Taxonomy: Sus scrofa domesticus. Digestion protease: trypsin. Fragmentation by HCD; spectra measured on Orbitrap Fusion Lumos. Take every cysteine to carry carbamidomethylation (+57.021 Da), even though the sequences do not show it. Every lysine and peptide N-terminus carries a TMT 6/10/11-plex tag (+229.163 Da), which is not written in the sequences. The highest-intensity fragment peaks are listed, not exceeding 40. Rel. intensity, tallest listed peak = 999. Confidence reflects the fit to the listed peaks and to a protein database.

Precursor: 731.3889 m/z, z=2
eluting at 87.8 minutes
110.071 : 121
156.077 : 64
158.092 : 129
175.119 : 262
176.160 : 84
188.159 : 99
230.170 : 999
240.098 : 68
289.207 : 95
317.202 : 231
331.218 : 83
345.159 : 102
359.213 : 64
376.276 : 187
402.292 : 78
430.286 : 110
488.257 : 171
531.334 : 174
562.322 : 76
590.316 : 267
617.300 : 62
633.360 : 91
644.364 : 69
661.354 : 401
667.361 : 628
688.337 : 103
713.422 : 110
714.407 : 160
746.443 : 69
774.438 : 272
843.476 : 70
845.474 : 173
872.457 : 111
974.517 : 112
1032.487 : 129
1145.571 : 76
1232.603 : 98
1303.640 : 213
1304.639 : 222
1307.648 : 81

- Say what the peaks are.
  175.119 -> y1 | 488.257 -> y4 | 617.300 -> y5 | 688.337 -> y6 | 872.457 -> y8 | 1032.487 -> y9 | 1145.571 -> y10 | 317.202 -> b1 | 430.286 -> b2 | 590.316 -> b3 | 661.354 -> b4 | 774.438 -> b5 | 845.474 -> b6 | 974.517 -> b7 | 158.092 -> y1-NH3 | 289.207 -> a1 | 402.292 -> a2 | 562.322 -> a3 | 633.360 -> a4 | 746.443 -> a5 | 345.159 -> internal LCA | 230.170 -> whole tag

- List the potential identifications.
  SLCALAEQQGR
Confidence: near certain

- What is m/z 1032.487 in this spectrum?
  The ion at m/z 1032.487 is y9, corresponding to the last 9 residues (CALAEQQGR), charge 1+.

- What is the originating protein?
  Tubulin-specific chaperone D (A0A481B9W3), residues 637 to 647 (shared; other genes: 27).

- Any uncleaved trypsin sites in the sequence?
  Missed sites: 0.